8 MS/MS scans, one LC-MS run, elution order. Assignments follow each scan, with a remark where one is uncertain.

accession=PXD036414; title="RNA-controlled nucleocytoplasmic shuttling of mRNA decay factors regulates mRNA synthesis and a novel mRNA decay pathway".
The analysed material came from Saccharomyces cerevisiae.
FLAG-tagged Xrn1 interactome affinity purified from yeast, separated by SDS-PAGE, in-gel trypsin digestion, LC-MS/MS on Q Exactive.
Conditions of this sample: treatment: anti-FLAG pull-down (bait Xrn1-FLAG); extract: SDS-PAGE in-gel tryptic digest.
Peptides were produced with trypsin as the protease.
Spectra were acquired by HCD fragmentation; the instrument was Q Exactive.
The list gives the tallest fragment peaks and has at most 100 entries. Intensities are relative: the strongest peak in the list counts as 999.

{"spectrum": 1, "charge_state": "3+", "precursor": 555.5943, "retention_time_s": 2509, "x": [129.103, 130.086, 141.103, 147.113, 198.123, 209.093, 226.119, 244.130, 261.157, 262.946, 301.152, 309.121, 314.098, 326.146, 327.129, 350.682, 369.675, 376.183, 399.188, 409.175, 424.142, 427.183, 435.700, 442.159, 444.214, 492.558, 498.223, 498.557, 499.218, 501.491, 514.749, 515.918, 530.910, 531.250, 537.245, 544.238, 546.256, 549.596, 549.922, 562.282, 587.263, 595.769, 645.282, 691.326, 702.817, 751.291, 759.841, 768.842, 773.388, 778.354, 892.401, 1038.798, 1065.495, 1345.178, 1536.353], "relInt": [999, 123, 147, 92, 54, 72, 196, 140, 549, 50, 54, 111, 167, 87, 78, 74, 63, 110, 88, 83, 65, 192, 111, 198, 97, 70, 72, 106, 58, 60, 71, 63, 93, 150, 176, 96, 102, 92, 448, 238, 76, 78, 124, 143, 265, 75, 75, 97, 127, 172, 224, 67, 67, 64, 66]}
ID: KD(+57.02)TNEKNSESVDNK
Assignment confidence: 50%
Lower-ranked matches: (+57.02)-KDTNEKNSESVDNK (20%)
Explained peaks (best match):
| m/z | ion |
|---|---|
| 129.103 | y1-H2O+ |
| 130.086 | y1-NH3+ |
| 147.113 | y1+ |
| 244.130 | y2-NH3+ |
| 261.157 | y2+ |
| 301.152 | b2+ |
| 376.183 | y3+ |
| 435.700 | b7-NH3++ |
| 444.214 | b7++ |
| 499.218 | b4-NH3+ |
| 549.596 | precursor-H2O+++ |
| 549.922 | precursor-NH3+++ |
| 562.282 | y5+ |
| 587.263 | b10-NH3++ |
| 595.769 | b10++ |
| 645.282 | b5+ |
| 691.326 | y6+ |
| 702.817 | b12++ |
| 759.841 | b13++ |
| 768.842 | y13++ |
| 773.388 | b6+ |
| 778.354 | y7+ |
| 892.401 | y8+ |

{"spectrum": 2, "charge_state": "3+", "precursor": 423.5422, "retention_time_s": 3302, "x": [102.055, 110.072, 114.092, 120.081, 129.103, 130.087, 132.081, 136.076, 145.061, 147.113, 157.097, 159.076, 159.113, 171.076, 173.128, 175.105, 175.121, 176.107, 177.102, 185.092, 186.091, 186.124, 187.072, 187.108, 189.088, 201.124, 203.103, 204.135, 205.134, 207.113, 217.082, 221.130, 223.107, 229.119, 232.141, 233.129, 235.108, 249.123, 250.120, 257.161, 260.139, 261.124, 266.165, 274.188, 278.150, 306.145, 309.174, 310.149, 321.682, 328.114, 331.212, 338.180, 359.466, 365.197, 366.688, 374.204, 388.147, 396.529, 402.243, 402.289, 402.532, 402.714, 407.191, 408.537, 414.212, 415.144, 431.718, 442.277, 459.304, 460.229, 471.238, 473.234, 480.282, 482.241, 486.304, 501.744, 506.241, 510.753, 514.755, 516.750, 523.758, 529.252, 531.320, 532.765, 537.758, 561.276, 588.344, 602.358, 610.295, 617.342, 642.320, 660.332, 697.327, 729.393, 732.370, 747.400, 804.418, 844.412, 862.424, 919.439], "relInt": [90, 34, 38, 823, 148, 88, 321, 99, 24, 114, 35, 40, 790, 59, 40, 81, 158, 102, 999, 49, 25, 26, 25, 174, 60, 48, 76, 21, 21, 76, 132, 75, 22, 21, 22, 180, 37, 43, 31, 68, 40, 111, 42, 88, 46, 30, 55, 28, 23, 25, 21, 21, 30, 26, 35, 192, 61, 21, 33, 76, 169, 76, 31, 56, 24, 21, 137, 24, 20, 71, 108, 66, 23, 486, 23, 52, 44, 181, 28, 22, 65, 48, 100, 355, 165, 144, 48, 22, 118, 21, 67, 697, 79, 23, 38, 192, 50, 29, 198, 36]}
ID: (+57.02)-FTTDSEEKVR
Assignment confidence: 65%
Explained peaks:
| m/z | ion |
|---|---|
| 102.055 | E immonium |
| 120.081 | F immonium |
| 175.121 | y1+ |
| 177.102 | a1+ |
| 185.092 | internal-TT-H2O |
| 189.088 | internal-TD-CO |
| 203.103 | internal-TT |
| 217.082 | internal-TD |
| 257.161 | y2-NH3+ |
| 266.165 | y4++ |
| 274.188 | y2+ |
| 278.150 | a2+ |
| 306.145 | b2+ |
| 321.682 | y5-H2O++ |
| 365.197 | y6-H2O++ |
| 374.204 | y6++ |
| 407.191 | b3+ |
| 431.718 | y7++ |
| 473.234 | y8-H2O++ |
| 482.241 | y8++ |
| 523.758 | y9-H2O++ |
| 531.320 | y4+ |
| 532.765 | y9++ |
| 729.393 | y6-H2O+ |
| 747.400 | y6+ |
| 844.412 | y7-H2O+ |
| 862.424 | y7+ |

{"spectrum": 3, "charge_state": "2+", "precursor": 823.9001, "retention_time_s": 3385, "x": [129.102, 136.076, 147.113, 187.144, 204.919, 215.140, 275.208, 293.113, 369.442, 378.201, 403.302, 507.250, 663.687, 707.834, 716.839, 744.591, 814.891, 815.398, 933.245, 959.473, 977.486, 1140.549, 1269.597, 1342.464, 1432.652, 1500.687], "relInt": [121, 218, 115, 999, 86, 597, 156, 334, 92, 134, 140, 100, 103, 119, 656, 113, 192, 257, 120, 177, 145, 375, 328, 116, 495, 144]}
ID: TIYEYQ(+0.98)ESNDKKK
Assignment confidence: 55%
Lower-ranked matches: TIYEYQESN(+0.98)DKKK (40%)
Explained peaks (best match):
| m/z | ion |
|---|---|
| 129.102 | y1-H2O+ |
| 136.076 | Y immonium |
| 147.113 | y1+ |
| 187.144 | a2+ |
| 215.140 | b2+ |
| 275.208 | y2+ |
| 293.113 | internal-YE |
| 378.201 | b3+ |
| 403.302 | y3+ |
| 507.250 | b4+ |
| 707.834 | y11-H2O++ |
| 716.839 | y11++ |
| 814.891 | precursor-H2O++ |
| 815.398 | precursor-NH3++ |
| 959.473 | y8-H2O+ |
| 977.486 | y8+ |
| 1140.549 | y9+ |
| 1269.597 | y10+ |
| 1432.652 | y11+ |
| 1500.687 | b12+ |

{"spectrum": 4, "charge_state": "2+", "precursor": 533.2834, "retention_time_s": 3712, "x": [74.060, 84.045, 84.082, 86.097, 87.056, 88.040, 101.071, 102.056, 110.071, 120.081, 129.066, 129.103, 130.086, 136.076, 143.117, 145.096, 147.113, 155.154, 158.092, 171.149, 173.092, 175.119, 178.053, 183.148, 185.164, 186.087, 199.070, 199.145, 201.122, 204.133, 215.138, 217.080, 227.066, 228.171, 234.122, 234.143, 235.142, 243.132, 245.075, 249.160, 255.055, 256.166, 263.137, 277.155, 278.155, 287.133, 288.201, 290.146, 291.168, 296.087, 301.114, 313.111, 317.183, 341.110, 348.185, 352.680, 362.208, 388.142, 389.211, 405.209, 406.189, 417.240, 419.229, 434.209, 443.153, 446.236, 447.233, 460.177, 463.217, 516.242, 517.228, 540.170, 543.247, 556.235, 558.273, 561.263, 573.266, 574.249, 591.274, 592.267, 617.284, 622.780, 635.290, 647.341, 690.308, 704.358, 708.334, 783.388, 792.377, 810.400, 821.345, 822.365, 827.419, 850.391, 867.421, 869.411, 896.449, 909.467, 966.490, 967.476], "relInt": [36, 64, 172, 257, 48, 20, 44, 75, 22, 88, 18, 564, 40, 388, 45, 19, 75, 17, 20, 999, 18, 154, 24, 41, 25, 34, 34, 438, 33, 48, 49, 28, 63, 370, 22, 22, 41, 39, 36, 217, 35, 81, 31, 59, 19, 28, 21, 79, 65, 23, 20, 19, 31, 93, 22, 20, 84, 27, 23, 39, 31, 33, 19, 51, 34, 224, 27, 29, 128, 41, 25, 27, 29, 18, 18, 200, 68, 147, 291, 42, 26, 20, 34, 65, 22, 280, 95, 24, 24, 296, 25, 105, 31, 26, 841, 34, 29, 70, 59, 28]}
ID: VVYIQD(+57.02)SGK
Assignment confidence: 75%
Explained peaks:
| m/z | ion |
|---|---|
| 84.045 | Q-NH3 immonium |
| 84.082 | K-NH3 immonium |
| 86.097 | L/I immonium |
| 101.071 | Q immonium |
| 129.103 | y1-H2O+ |
| 130.086 | y1-NH3+ |
| 136.076 | Y immonium |
| 147.113 | y1+ |
| 171.149 | a2+ |
| 199.145 | b2+ |
| 204.133 | y2+ |
| 235.142 | internal-VY-CO |
| 249.160 | internal-YI-CO |
| 263.137 | internal-VY |
| 277.155 | internal-YI |
| 287.133 | y5-H2O++ |
| 291.168 | y3+ |
| 301.114 | internal-QD(+57.02) |
| 352.680 | y6++ |
| 362.208 | b3+ |
| 434.209 | y7++ |
| 463.217 | y4+ |
| 573.266 | y5-H2O+ |
| 574.249 | y5-NH3+ |
| 591.274 | y5+ |
| 704.358 | y6+ |
| 850.391 | y7-NH3+ |
| 867.421 | y7+ |
| 966.490 | y8+ |

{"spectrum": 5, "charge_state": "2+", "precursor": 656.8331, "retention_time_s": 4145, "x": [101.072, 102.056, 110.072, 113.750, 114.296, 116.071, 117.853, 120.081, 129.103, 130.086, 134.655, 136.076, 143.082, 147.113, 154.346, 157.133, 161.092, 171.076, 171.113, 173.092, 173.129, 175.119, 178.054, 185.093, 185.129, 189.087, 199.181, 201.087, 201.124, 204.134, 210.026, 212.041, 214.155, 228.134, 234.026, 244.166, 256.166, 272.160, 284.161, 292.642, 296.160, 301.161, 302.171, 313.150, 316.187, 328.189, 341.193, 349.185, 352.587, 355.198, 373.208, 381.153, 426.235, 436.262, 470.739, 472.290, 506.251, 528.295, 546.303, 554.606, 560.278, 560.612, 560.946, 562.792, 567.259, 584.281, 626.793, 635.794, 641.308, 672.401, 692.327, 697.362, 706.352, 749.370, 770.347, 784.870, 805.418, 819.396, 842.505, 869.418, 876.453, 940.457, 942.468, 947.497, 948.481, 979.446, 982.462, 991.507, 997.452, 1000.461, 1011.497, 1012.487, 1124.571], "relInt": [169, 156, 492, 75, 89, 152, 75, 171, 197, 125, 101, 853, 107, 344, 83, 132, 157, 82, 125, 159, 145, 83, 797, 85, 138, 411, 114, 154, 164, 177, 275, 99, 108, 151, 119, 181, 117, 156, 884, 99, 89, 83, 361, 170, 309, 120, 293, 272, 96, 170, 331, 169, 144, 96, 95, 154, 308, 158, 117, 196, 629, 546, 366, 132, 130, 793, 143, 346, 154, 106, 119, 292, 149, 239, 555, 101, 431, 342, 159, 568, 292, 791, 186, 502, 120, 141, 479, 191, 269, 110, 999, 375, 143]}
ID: TSIAAVED(-18.01)HIM(+15.99)K
Assignment confidence: 85%
Explained peaks:
| m/z | ion |
|---|---|
| 102.056 | E immonium |
| 110.072 | H immonium |
| 129.103 | y1-H2O+ |
| 130.086 | y1-NH3+ |
| 147.113 | y1+ |
| 161.092 | a2+ |
| 171.076 | b2-H2O+ |
| 189.087 | b2+ |
| 256.166 | internal-IAA |
| 272.160 | internal-SIA |
| 284.161 | b3-H2O+ |
| 302.171 | b3+ |
| 355.198 | b4-H2O+ |
| 373.208 | b4+ |
| 426.235 | b5-H2O+ |
| 506.251 | y9++ |
| 562.792 | y10++ |
| 641.308 | y5+ |
| 706.352 | y6-CH4SO+ |
| 770.347 | y6+ |
| 805.418 | y7-CH4SO+ |
| 869.418 | y7+ |
| 876.453 | y8-CH4SO+ |
| 940.457 | y8+ |
| 947.497 | y9-CH4SO+ |
| 1011.497 | y9+ |
| 1124.571 | y10+ |

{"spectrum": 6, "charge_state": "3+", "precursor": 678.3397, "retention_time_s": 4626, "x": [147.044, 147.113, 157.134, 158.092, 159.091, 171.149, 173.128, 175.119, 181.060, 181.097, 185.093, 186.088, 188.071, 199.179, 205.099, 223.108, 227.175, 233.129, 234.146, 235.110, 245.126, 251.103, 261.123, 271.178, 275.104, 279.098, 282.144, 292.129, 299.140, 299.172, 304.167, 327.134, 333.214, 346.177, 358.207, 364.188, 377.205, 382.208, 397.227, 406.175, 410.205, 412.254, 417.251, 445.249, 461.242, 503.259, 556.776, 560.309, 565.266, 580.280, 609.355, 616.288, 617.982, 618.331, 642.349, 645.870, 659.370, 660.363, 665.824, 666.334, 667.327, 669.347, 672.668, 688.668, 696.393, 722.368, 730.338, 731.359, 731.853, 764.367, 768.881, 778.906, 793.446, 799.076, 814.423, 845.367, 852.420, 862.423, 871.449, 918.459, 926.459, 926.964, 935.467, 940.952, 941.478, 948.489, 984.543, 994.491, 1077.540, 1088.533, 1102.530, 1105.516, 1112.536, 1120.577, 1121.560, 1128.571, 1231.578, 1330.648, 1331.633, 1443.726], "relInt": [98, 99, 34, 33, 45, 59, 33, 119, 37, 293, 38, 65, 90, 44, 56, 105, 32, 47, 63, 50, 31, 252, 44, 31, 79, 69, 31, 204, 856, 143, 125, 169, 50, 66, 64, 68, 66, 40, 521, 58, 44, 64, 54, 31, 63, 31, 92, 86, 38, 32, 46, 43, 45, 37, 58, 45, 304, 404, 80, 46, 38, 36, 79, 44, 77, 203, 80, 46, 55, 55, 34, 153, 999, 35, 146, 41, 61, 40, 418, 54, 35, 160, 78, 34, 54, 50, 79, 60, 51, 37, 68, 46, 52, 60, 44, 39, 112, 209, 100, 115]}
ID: YQNAIIVED(-18.01)KEELETEK
Assignment confidence: 80%
Explained peaks:
| m/z | ion |
|---|---|
| 147.113 | y1+ |
| 275.104 | b2-NH3+ |
| 292.129 | b2+ |
| 299.172 | internal-NAI |
| 377.205 | y3+ |
| 406.175 | b3+ |
| 412.254 | internal-NAII |
| 503.259 | y8++ |
| 616.288 | y10++ |
| 665.824 | y11++ |
| 672.668 | precursor-NH3+++ |
| 722.368 | y12++ |
| 731.359 | y6-NH3+ |
| 778.906 | y13++ |
| 814.423 | y14++ |
| 871.449 | y15++ |
| 926.459 | y16-H2O++ |
| 926.964 | y16-NH3++ |
| 935.467 | y16++ |
| 1102.530 | y9+ |
| 1231.578 | y10+ |
| 1330.648 | y11+ |
| 1443.726 | y12+ |

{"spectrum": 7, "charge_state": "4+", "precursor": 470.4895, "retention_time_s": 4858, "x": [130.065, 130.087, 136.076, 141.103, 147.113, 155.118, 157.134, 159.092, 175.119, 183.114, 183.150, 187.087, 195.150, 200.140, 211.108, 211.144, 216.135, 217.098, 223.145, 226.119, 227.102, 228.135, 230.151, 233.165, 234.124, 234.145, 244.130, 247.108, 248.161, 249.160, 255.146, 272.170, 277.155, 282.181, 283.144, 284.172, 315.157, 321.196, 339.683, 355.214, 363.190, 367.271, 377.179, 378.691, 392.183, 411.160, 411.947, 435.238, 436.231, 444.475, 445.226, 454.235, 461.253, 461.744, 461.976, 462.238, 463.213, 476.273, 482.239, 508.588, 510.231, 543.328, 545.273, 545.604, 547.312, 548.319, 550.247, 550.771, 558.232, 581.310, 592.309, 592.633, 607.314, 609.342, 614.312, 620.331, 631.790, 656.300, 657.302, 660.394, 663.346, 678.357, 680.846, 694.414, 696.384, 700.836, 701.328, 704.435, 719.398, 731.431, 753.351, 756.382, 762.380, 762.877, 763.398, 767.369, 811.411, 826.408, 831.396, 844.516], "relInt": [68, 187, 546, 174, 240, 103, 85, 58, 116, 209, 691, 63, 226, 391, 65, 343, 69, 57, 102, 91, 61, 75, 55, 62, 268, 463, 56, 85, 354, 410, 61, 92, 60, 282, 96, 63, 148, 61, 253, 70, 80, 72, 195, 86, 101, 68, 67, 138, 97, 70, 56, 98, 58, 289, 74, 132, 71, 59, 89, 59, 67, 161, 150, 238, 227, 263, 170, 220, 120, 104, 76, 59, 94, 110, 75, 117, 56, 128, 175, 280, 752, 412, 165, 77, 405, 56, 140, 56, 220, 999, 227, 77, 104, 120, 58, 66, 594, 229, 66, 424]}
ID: NLQYFIHDK(+57.02)ISNDSK
Assignment confidence: 45%
Lower-ranked matches: NLQYFIHD(+57.02)KISNDSK (25%); NLQYFIH(+57.02)DKISNDSK (5%)
Explained peaks (best match):
| m/z | ion |
|---|---|
| 130.087 | y1-NH3+ |
| 136.076 | Y immonium |
| 147.113 | y1+ |
| 200.140 | a2+ |
| 211.108 | b2-NH3+ |
| 216.135 | y2-H2O+ |
| 228.135 | b2+ |
| 234.145 | y2+ |
| 454.235 | y11+++ |
| 463.213 | y4+ |
| 482.239 | y8++ |
| 508.588 | y12+++ |
| 550.247 | y5+ |
| 550.771 | y9++ |
| 607.314 | y10++ |
| 680.846 | y11++ |
| 762.380 | y12++ |
| 762.877 | y12++ isotope |
| 826.408 | y13++ |

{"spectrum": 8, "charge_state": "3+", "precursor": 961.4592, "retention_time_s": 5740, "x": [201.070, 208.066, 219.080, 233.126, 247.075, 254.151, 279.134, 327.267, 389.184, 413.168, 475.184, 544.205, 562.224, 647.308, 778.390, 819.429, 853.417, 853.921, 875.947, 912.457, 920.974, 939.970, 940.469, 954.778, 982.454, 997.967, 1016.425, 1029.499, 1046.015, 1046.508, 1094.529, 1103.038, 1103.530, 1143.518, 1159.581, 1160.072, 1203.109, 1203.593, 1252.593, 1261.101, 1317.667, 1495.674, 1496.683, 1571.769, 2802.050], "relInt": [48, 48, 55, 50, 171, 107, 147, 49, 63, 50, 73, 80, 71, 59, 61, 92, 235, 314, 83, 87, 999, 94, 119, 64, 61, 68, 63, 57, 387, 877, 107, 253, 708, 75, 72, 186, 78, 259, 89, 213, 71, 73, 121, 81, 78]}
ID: MDLDSINPDETEEEFQN(+0.98)RVNSIRK isolated at M+2
Assignment confidence: 50%
Lower-ranked matches: MDLDSINPDETEEEFQNRVN(+0.98)SIRK isolated at M+2 (25%); MDLDSINPDETEEEFQ(+0.98)NRVNSIRK isolated at M+2 (15%)
Explained peaks (best match):
| m/z | ion |
|---|---|
| 219.080 | a2+ |
| 247.075 | b2+ |
| 475.184 | b4+ |
| 544.205 | b5-H2O+ |
| 562.224 | b5+ |
| 875.947 | y14++ |
| 940.469 | y15++ |
| 954.778 | precursor-H2O+++ |
| 1046.508 | y17++ |
| 1094.529 | y18-H2O++ |
| 1103.530 | y18++ |
| 1160.072 | y19++ |
| 1203.593 | y20++ |
| 1252.593 | y21-NH3++ |
| 1261.101 | y21++ |